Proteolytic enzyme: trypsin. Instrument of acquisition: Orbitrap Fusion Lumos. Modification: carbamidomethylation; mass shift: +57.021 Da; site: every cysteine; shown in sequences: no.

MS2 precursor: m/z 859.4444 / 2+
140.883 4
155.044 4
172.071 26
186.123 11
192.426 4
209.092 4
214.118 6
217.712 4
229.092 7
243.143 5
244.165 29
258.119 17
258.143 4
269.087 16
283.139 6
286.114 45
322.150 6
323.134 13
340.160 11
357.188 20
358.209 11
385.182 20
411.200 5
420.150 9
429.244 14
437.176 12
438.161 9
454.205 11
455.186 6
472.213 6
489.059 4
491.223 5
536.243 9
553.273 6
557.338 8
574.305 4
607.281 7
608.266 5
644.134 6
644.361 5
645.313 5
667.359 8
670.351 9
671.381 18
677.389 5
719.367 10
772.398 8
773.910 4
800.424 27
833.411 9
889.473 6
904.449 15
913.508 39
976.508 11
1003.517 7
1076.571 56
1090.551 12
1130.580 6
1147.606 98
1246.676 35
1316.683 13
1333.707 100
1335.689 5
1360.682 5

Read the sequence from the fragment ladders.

Neutral precursor mass: 1716.874 Da, from m/z 859.4444 at charge 2+.

y series (read from the C-terminus; start 19.018, water plus a proton):
y2 244.165: +225.147 = possibly K + P (order not shown)
y3 358.209: +114.044 = N
y4 429.244: +71.035 = A
y5 557.338: +128.094 = K
y6 671.381: +114.043 = N
y7 800.424: +129.043 = E
y8 913.508: +113.084 = L/I
y9 1076.571: +163.063 = Y
y10 1147.606: +71.035 = A
y11 1246.676: +99.070 = V
y12 1333.707: +87.031 = S
Step from the final y ion to the whole peptide (MH+): 384.17 = a gap, left open

b fragments, read from the N-terminus, starting with one proton (1.007):
b2 172.071: +171.064 = possibly G + N (order not shown)
b3 286.114: +114.043 = N
b4 385.182: +99.068 = V
b5 472.213: +87.031 = S
b 1360.682: +888.469 = a gap, left open
Step from the final b ion to the whole peptide (MH+ - H2O): 339.19 = a gap, left open

Reading, N- to C-terminus: <gap 171.064>NVSVAYLENKAN<gap 225.147> (unresolved stretches are given as masses). L stands for leucine or isoleucine, which have the same mass.

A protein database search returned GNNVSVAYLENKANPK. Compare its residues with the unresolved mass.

- GN: calculated 171.064, observed 171.064
- PK: calculated 225.148, observed 225.147
The whole peptide comes to 1716.879 Da, against 1716.874 measured.

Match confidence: confident
Peak identities: b2-NH3 at 155.04; b2 at 172.07; NV-CO internal at 186.12; NV internal at 214.12; NN internal at 229.09; NK internal at 243.14; y2 at 244.17; a3 at 258.12; SVA internal at 258.14; b3-NH3 at 269.09; ANP internal at 283.14; b3 at 286.11; a4 at 357.19; y3 at 358.21; b4 at 385.18; y4 at 429.24; b5-H2O at 454.21; b5-NH3 at 455.19; b5 at 472.21; b6-H2O at 553.27; y5 at 557.34; y10 2+ at 574.31; y12 2+ at 667.36; y6 at 671.38; y14 2+ at 773.91; y7 at 800.42; y8 at 913.51; y9 at 1076.57; y10-NH3 at 1130.58; y10 at 1147.61; y11 at 1246.68; y12-NH3 at 1316.68; y12 at 1333.71; b13 at 1360.68